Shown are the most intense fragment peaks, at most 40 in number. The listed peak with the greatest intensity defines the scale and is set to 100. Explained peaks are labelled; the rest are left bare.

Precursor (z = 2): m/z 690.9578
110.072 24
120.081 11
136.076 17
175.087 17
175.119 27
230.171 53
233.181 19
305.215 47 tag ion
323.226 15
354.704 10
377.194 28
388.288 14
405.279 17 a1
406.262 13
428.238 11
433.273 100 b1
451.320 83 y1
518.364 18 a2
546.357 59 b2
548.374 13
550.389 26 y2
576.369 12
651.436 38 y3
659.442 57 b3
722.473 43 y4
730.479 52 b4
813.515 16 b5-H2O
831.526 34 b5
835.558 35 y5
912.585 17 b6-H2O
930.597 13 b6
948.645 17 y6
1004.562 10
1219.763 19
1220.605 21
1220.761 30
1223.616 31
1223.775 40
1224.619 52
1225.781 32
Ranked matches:
  [TMTpro]-QILATVK[TMTpro] | 0.80
  [TMTpro]-QIIATVK[TMTpro] | 0.20
The I/L forms fit the peaks equally well.

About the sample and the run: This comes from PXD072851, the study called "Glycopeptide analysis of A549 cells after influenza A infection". Conditions of this sample: organism: Homo sapiens; influenza A virus; strain: A549; material: cells; fraction: F14. The proteins were cleaved with trypsin. The experiment used HCD for fragmentation.